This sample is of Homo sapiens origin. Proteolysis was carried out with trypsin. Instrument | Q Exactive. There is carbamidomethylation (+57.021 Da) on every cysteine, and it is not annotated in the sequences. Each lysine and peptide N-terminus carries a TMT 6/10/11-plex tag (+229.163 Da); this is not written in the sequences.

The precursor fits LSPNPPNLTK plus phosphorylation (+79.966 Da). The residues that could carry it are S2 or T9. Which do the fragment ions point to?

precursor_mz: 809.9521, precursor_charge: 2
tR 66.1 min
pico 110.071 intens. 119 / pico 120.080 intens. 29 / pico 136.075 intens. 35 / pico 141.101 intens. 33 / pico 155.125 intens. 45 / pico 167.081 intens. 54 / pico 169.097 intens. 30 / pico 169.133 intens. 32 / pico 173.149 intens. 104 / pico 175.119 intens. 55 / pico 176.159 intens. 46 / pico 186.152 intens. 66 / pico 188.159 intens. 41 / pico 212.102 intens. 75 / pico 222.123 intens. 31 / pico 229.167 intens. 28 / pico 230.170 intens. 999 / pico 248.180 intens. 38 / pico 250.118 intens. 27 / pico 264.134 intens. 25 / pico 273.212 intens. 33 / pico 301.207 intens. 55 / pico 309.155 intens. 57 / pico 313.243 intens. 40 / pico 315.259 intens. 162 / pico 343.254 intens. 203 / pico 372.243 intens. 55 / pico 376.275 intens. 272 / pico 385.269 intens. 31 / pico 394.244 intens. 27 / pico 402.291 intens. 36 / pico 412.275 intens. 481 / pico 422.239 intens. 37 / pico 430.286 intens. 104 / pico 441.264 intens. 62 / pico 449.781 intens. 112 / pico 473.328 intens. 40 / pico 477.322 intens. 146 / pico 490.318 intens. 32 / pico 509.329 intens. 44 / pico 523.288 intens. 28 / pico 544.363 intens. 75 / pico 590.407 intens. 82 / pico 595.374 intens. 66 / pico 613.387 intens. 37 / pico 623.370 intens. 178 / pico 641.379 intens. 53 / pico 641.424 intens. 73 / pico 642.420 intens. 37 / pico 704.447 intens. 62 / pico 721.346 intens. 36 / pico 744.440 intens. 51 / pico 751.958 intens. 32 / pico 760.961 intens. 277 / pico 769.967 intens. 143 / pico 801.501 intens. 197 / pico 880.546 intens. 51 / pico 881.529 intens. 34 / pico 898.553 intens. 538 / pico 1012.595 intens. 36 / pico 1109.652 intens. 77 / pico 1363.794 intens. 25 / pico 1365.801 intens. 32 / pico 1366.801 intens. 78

Agreement with y2+ at 477.322, y5+ at 801.501 and y6+ at 898.553 is found for S2 but not for T9. The site turns out to be S2: LS[Phospho]PNPPNLTK.

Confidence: 0.99
Interpreted peaks: int. PN at 212.102, tag ion at 230.170, int. PNP at 309.155, a1+ at 315.259, b1+ at 343.254, y1+ at 376.275, b2-H3PO4+ at 412.275, int. PPNL at 422.239, y6-NH3++ at 441.264, y6++ at 449.781, y2+ at 477.322, b3-H3PO4+ at 509.329, int. PPNLT at 523.288, y3+ at 590.407, b4-H3PO4+ at 623.370, y4+ at 704.447, b4+ at 721.346, parent-H3PO4++ at 760.961, y5+ at 801.501, y6-H2O+ at 880.546, y6-NH3+ at 881.529, y6+ at 898.553, y7+ at 1012.595, y8+ at 1109.652